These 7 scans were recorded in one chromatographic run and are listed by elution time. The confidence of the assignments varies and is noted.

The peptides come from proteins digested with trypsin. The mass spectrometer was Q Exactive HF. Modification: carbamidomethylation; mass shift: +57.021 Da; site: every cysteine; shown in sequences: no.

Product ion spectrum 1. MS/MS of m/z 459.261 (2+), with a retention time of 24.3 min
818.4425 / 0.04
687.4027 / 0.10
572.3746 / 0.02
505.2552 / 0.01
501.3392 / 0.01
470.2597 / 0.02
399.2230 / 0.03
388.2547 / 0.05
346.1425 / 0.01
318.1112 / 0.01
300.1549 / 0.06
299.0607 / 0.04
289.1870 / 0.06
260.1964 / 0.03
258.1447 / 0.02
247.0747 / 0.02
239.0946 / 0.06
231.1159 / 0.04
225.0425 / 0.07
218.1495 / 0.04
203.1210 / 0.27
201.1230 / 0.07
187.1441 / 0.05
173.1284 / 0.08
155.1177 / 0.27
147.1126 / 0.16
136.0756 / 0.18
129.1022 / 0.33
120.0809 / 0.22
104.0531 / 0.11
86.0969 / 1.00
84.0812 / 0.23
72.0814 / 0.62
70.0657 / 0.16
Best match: no peptide assigned

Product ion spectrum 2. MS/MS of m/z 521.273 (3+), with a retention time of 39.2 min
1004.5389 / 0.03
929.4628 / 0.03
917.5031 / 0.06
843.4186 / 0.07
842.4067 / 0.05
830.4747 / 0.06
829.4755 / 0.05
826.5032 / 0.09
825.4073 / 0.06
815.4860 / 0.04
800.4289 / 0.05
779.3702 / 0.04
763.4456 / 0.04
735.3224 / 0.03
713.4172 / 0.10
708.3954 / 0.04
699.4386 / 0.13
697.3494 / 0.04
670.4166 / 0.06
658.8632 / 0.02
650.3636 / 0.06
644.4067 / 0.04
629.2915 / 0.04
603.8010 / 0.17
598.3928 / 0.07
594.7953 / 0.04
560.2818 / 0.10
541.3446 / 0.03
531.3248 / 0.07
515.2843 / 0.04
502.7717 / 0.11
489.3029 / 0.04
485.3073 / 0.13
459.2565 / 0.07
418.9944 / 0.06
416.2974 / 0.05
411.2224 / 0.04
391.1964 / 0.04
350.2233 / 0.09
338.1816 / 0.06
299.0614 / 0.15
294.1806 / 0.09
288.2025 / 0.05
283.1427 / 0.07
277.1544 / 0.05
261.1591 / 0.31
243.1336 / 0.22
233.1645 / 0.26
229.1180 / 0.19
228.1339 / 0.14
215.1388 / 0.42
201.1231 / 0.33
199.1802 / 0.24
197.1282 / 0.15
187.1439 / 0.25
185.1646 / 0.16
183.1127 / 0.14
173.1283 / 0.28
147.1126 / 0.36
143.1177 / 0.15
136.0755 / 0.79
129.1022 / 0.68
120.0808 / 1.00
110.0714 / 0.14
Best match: unidentified

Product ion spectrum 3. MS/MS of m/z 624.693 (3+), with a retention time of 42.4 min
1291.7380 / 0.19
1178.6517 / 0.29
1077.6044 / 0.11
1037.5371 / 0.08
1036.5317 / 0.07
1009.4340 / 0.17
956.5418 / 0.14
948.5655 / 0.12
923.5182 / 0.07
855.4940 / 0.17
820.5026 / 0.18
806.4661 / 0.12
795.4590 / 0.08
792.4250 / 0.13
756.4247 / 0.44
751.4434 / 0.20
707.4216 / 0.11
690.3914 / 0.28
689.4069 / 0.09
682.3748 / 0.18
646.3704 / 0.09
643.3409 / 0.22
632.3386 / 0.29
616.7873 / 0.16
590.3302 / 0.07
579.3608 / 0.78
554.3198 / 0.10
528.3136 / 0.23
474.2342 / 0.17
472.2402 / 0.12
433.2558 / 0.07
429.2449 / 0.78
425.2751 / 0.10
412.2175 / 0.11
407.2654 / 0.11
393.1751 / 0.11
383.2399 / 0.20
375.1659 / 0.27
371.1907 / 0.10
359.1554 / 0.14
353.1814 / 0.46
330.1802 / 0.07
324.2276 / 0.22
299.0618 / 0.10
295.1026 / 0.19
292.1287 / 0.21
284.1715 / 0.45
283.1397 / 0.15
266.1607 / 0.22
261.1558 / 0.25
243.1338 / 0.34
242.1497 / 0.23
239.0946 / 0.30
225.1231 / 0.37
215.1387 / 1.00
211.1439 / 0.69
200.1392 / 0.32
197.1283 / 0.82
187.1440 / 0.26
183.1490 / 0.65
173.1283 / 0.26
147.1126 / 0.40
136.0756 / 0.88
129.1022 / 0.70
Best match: not identified

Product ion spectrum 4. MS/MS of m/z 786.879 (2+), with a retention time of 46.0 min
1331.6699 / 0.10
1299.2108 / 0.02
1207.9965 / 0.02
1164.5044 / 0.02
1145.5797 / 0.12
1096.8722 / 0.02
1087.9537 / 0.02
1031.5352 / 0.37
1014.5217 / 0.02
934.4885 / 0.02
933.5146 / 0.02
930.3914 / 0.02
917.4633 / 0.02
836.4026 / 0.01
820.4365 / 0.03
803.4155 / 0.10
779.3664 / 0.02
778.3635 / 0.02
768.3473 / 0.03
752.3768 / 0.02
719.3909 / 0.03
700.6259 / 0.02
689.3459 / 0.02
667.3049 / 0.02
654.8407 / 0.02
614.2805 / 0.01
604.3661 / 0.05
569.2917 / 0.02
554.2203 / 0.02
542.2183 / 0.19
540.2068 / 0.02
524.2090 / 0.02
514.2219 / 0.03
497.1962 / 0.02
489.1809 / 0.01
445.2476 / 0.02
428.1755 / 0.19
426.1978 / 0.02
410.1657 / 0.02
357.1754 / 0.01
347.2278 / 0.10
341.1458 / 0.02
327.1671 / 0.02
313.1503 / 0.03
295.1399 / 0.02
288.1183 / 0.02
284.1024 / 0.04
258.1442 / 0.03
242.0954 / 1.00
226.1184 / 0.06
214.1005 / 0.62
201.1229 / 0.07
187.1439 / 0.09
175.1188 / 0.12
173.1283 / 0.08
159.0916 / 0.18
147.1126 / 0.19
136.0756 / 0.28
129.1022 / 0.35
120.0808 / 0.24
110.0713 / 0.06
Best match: none found

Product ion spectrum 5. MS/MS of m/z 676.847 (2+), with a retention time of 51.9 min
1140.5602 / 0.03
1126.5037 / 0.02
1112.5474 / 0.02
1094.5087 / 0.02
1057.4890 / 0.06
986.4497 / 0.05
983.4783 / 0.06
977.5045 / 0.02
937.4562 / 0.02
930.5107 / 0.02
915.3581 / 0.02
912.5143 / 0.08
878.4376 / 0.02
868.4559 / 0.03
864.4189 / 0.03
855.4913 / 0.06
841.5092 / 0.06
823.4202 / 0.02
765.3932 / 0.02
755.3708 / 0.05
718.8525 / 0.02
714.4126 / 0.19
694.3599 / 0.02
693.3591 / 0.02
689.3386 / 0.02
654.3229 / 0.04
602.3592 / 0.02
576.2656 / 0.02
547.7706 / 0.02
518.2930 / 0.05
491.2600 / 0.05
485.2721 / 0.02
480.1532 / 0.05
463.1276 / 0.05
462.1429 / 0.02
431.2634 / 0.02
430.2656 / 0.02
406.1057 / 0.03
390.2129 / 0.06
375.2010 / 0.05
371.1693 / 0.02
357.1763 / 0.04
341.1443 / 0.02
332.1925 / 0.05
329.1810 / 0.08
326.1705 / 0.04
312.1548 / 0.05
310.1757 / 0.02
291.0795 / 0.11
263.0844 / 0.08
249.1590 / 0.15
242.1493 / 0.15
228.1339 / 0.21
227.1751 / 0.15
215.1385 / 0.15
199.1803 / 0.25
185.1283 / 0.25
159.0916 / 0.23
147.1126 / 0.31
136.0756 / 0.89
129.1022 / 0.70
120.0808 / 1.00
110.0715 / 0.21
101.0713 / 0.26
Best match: GAIQDLTYTWGK, 98%
Matched peaks: 136.0756 (immonium Y) | 129.1022 (y1-H2O) | 147.1126 (y1) | 101.0713 (a2) | 159.0916 (immonium W) | 242.1493 (b3) | 983.4783 (y8) | 390.2129 (y3) | 755.3708 (y6) | 491.2600 (y4) | 357.1763 (internal IQD) | 654.3229 (y5) | 868.4559 (y7) | 1094.5087 (y9-NH3)

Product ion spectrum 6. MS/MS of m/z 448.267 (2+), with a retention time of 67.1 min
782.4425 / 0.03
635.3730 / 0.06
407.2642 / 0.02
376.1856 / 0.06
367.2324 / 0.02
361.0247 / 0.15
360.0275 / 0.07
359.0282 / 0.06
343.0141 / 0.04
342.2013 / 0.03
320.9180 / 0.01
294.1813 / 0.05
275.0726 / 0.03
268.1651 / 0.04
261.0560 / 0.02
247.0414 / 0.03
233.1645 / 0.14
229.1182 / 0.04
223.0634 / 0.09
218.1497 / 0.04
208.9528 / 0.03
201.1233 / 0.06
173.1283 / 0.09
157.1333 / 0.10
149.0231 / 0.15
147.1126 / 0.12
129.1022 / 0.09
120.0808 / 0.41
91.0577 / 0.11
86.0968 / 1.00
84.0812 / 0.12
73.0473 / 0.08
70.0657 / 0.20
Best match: LFDILFK, 90%
Matched peaks: 86.0968 (immonium L/I) | 120.0808 (immonium F) | 233.1645 (a2) | 84.0812 (immonium K-NH3) | 147.1126 (y1) | 129.1022 (y1-H2O) | 635.3730 (y5) | 201.1233 (internal DI-CO) | 376.1856 (b3) | 294.1813 (y2) | 229.1182 (internal DI) | 342.2013 (internal DIL) | 782.4425 (y6) | 407.2642 (y3)

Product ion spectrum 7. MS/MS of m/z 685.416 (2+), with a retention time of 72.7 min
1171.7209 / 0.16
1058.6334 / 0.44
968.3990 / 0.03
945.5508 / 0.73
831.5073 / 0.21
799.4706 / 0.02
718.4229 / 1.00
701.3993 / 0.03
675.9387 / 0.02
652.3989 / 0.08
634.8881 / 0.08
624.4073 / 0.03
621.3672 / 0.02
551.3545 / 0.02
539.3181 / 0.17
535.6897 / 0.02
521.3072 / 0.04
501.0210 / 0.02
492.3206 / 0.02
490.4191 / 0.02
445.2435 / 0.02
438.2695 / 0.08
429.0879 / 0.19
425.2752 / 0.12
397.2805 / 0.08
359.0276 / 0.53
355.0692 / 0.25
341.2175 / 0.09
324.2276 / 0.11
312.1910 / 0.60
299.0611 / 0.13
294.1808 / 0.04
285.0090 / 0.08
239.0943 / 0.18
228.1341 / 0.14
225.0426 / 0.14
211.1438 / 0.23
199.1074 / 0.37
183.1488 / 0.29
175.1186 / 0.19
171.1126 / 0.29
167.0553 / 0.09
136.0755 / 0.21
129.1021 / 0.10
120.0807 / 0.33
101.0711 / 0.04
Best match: not identified